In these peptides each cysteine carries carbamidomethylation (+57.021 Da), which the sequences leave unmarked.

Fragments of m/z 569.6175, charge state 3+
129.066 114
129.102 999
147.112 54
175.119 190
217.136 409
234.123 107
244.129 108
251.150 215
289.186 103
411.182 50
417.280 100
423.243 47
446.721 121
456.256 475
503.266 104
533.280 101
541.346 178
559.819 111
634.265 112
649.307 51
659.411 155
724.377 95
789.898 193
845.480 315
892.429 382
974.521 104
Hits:
1) GAMDKMVEGEEIKAAK	confident, 99%
PTMs: none | Molecular formula: C71H123N19O25S2 | Matched intensity: 48% | Protein: Thiol:disulfide interchange protein (dsbC, Q88MU9) | Precursor neutral mass: 1705.831 Da
What each peak is: y1-H2O = 129.102 | y8 = 845.480 | y14^2 = 789.898 | y6 = 659.411 | b2 = 129.066 | b6 = 634.265 | y9 = 974.521 | y3 = 289.186 | y4 = 417.280 | y13^2 = 724.377 | y1 = 147.112 | y8^2 = 423.243

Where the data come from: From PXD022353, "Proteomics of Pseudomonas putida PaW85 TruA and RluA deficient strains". Biological source: Pseudomonas putida KT2440. Sample details: strain: PaW85 (KT2440 isogenic); material: whole cells; genotype: truA deletion; medium: M9 glucose + casamino acids; time: mid-log phase. Protease: trypsin. The instrument was LTQ Orbitrap XL.